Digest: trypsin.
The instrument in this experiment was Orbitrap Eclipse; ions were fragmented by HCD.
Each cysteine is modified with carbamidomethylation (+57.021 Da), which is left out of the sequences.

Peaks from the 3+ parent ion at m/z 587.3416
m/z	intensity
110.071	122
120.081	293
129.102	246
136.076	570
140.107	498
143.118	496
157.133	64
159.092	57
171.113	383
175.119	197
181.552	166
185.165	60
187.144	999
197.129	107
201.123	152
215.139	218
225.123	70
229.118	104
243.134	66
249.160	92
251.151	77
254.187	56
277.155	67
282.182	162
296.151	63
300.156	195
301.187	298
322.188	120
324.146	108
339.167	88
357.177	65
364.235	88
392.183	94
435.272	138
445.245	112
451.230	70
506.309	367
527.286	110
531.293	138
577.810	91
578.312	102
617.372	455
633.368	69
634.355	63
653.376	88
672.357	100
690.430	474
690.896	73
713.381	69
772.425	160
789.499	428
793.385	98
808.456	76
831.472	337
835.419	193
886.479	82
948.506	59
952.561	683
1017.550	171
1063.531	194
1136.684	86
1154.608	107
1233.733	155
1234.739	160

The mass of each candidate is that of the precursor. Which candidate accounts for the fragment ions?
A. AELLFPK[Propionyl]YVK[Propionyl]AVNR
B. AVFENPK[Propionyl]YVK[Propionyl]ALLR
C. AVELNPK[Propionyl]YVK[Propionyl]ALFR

C = AVELNPK[Propionyl]YVK[Propionyl]ALFR. Looking at matched b and y ions, we get 1 for A, 2 for B and 14 for C.

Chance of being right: 0.90
Assigned peaks: F immonium = 120.081, Y immonium = 136.076, a2+ = 143.118, b2+ = 171.113, y1+ = 175.119, internal-VE-CO = 201.123, internal-EL-CO = 215.139, internal-EL-H2O = 225.123, internal-VE = 229.118, internal-EL = 243.134, internal-PK[Propionyl]-CO = 254.187, internal-PK[Propionyl] = 282.182, b3+ = 300.156, y2+ = 322.188, internal-ELN-H2O = 339.167, internal-ELN = 357.177, y3+ = 435.272, internal-PK[Propionyl]Y = 445.245, y4+ = 506.309, b5+ = 527.286, y9++ = 617.372, y5+ = 690.430, y6+ = 789.499, b7+ = 808.456, y7+ = 952.561, y8+ = 1136.684, y9+ = 1233.733, y9+ isotope = 1234.739